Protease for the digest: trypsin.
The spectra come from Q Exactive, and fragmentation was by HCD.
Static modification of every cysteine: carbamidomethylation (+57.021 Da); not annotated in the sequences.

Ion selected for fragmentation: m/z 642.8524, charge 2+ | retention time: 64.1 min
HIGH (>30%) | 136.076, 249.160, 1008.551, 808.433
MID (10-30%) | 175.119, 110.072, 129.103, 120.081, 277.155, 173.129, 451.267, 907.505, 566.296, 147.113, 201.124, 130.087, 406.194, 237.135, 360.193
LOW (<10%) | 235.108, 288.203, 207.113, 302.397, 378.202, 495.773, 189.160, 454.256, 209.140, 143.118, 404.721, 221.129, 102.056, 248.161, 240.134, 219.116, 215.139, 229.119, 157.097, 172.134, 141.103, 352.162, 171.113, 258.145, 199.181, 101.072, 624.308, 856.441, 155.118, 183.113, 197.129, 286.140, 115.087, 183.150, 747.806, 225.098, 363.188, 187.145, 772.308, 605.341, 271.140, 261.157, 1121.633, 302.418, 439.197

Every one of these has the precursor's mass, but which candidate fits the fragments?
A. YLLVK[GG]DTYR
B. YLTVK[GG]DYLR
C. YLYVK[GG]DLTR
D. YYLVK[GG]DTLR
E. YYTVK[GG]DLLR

The answer is B.

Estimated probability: 99%
Annotated peaks:
175.119 → y(1)
288.203 → y(2)
451.267 → y(3)
566.296 → y(4)
808.433 → y(5)
404.721 → y(5)^2
907.505 → y(6)
454.256 → y(6)^2
1008.551 → y(7)
1121.633 → y(8)
277.155 → b(2)
378.202 → b(3)
495.773 → y(7)-H2O^2
360.193 → b(3)-H2O
249.160 → a(2)
173.129 → int(TV-CO)
183.113 → int(TV-H2O)
187.145 → int(LT-CO)
197.129 → int(LT-H2O)
201.124 → int(TV)
215.139 → int(LT)
136.076 → imm Y